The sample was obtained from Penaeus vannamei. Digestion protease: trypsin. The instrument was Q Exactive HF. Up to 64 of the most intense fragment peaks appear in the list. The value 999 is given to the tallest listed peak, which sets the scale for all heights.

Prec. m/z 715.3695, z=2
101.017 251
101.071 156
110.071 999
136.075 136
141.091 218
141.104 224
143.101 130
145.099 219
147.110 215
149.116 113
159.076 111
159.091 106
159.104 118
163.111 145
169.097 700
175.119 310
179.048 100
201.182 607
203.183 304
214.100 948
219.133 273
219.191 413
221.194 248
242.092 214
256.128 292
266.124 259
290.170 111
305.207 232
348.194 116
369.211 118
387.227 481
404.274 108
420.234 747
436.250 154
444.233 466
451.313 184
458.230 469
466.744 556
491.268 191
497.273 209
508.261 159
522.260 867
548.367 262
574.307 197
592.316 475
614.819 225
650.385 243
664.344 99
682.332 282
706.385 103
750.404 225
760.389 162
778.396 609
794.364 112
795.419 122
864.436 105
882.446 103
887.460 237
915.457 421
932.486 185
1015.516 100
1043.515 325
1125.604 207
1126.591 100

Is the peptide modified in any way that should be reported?
Yes. Modification entry: an iTRAQ 8-plex tag on the N-terminus.

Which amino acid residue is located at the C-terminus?
Leucine or isoleucine [L/I].

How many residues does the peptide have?
10 residues in total.

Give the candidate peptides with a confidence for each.
(+304.21)-DATWHQPASL
How sure: near certain, 99%
Alternative assignments: nothing close

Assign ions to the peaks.
- 219.13: y2
- 290.17: y3
- 387.23: y4
- 420.23: b1
- 491.27: b2
- 592.32: b3
- 778.40: b4
- 915.46: b5
- 458.23: b5^2
- 1043.52: b6
- 522.26: b6^2
- 369.21: y4-18
- 497.27: y5-18
- 574.31: b3-18
- 760.39: b4-18
- 750.40: a4
- 887.46: a5
- 1015.52: a6
- 256.13: internal-PAS
- 101.07: imm Q
- 110.07: imm H
- 159.09: imm W